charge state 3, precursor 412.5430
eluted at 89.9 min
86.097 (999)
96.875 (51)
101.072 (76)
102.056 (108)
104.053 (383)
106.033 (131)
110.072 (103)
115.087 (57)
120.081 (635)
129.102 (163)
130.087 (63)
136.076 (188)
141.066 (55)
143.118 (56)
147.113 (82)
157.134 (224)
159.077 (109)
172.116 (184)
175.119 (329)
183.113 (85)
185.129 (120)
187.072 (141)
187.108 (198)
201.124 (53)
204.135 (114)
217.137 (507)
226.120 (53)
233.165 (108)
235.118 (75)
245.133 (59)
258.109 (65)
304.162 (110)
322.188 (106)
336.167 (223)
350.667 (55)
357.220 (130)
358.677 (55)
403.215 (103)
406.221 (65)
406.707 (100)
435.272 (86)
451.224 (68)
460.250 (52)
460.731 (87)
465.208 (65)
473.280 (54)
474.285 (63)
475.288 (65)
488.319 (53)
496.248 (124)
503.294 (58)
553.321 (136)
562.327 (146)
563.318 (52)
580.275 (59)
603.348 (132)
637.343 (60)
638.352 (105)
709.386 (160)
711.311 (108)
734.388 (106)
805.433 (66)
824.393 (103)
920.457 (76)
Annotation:
ion	m/z
imm L/I	86.097
imm M	104.053
y1-H2O	129.102
y1-NH3	130.087
y1	147.113
y2-NH3	187.108
y2	204.135
a2	217.137
b2	245.133
int. ADA	258.109
y7^2	403.215
y8^2	460.731
y4	488.319
y9^2	496.248
y5	603.348
y6	734.388
y7	805.433
y8	920.457
Top candidate: MIADAMDK[Carbamidomethyl]VGK
Confidence in the match: likely, 70%
Lower-ranked matches: something else (long shot, 30%)
Observed mass: 1234.607 Da

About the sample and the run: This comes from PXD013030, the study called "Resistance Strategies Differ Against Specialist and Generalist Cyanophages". Recorded for this sample: organism: Synechococcus; treatment: cyanophage infection. Peptides were produced with trypsin as the protease. Peptides were fragmented with HCD and the spectra were recorded on Q Exactive.